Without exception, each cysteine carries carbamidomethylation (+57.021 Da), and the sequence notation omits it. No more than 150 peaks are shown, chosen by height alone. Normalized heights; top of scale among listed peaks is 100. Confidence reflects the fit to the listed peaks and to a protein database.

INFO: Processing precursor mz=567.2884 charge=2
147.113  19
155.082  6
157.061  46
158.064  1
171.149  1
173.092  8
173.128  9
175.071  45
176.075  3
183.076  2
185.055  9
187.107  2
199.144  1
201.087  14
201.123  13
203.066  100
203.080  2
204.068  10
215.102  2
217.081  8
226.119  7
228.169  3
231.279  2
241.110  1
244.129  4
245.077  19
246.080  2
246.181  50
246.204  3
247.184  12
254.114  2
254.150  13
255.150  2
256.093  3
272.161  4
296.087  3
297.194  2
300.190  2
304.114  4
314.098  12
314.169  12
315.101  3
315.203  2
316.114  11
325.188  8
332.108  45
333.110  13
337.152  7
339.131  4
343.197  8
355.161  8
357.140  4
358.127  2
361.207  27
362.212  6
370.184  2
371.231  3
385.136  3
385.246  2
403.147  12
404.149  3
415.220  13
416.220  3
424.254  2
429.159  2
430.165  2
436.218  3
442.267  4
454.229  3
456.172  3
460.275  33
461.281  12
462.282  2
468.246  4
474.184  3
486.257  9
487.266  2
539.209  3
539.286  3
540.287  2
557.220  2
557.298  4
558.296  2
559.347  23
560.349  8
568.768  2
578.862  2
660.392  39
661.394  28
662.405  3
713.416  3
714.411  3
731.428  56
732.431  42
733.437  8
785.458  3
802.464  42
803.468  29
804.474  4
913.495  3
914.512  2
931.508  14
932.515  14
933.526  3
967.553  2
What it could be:
#1 SDEAATVVDVK | 99%
Chemical formula: C47H80N12O20 | Monoisotopic mass: 1132.5612 Da | Precursor error: +0.9 ppm | Share of listed intensity explained: 85% | Bonds covered: 9 of 10 | Precursor neutral mass: 1132.562 Da
Fragment matches: [(147.113, "y1"), (155.082, "AT-H2O internal"), (171.149, "VV-CO internal"), (173.092, "AT internal"), (173.128, "TV-CO internal"), (175.071, "a2"), (176.075, "a2 isotope"), (183.076, "EA-H2O internal"), (185.055, "b2-H2O"), (187.107, "VD-CO internal"), (199.144, "VV internal"), (201.087, "EA internal"), (201.123, "TV internal"), (203.066, "b2"), (204.068, "b2 isotope"), (215.102, "VD internal"), (217.081, "DE-CO internal"), (226.119, "AAT-H2O internal"), (228.169, "y2-H2O"), (244.129, "AAT internal"), (245.077, "DE internal"), (246.080, "DE internal isotope"), (246.181, "y2"), (247.184, "y2 isotope"), (254.150, "ATV-H2O internal"), (272.161, "ATV internal"), (300.190, "TVV internal"), (304.114, "a3"), (314.098, "b3-H2O"), (314.169, "VVD internal"), (315.101, "b3-H2O isotope"), (316.114, "DEA internal"), (332.108, "b3"), (333.110, "b3 isotope"), (343.197, "y3-H2O"), (361.207, "y3"), (362.212, "y3 isotope"), (371.231, "ATVV internal"), (385.136, "b4-H2O"), (403.147, "b4"), (404.149, "b4 isotope"), (415.220, "TVVD internal"), (416.220, "TVVD internal isotope"), (442.267, "y4-H2O"), (456.172, "b5-H2O"), (460.275, "y4"), (461.281, "y4 isotope"), (462.282, "y4 2nd isotope"), (474.184, "b5"), (557.220, "b6-H2O"), (559.347, "y5"), (560.349, "y5 isotope"), (660.392, "y6"), (661.394, "y6 isotope"), (713.416, "y7-H2O"), (731.428, "y7"), (732.431, "y7 isotope"), (733.437, "y7 2nd isotope"), (802.464, "y8"), (803.468, "y8 isotope"), (804.474, "y8 2nd isotope"), (913.495, "y9-H2O"), (931.508, "y9"), (932.515, "y9 isotope"), (933.526, "y9 2nd isotope")]

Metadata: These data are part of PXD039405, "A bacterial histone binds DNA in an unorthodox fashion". Sample conditions: organism: Bdellovibrio bacteriovorus; material: cells; extract: whole cell extract; method: Q Exactive, HCD, 120 min gradient. Proteins were subjected to digestion with trypsin. Fragmentation technique: HCD.